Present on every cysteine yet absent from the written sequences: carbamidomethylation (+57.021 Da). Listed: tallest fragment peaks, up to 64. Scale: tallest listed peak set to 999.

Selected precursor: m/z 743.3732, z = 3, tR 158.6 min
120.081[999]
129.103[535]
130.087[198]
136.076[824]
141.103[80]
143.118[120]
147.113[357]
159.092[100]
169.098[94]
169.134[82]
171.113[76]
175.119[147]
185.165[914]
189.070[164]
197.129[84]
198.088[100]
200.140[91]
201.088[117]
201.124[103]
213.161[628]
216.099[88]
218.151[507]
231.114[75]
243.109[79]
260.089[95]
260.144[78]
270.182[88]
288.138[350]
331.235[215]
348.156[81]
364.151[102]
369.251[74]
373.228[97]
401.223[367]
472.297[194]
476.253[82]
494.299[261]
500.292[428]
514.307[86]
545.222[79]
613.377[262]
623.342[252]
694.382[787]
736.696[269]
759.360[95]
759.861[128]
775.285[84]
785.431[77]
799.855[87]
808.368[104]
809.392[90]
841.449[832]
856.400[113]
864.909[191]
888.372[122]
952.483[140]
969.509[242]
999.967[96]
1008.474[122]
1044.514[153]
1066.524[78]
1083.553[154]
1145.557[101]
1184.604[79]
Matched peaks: y1 (147.113), y2 (218.151), y3 (331.235), y4 (494.299), y5 (623.342), y6 (694.382), y7 (841.449), y8 (969.509), y9 (1083.553), y10 (1184.604), y15^2 (808.368), y16^2 (864.909), y19^2 (1008.474), b2 (213.161), b4 (401.223), b5 (500.292), b6 (613.377), b8 (785.431), b11 (1044.514), b12 (1145.557), y1-18 (129.103), y1-17 (130.087), y2-18 (200.140), y2-17 (201.124), y8-17 (952.483), y8-18^2 (476.253), y9-17 (1066.524), y15-17^2 (799.855), y16-17^2 (856.400), y19-17^2 (999.967), a2 (185.165), a4 (373.228), a5 (472.297), int(IG-28) (143.118), int(IG) (171.113), int(MG) (189.070), int(TN-18) (198.088), int(AE) (201.088), int(TN) (216.099), int(NQ) (243.109), int(GDS) (260.089), int(GVI) (270.182), int(VMG) (288.138), int(FAE) (348.156), int(AEY) (364.151), imm F (120.081), imm Y (136.076)
Leading candidate: LVMGVIGDSGDTNQFAEYIAK
Confidence: 99%
Close rivals: none close
Modified residues: none
Theoretical neutral mass: 2227.0831 Da
Precursor mass error: +6.6 ppm
Bond coverage: 15 of 20
Protein's organism: Bombyx mori
Stretches of unproven order: L1-V2, M3-G4, G7-D8, S9-D11

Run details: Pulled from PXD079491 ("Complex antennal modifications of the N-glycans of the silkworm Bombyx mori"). Biological source: Bombyx mori. Conditions of this sample: extract: HILIC glycopeptide enrichment, trypsin in-solution digest. The digestion used trypsin. MS2 spectra: HCD, acquired on Q Exactive HF.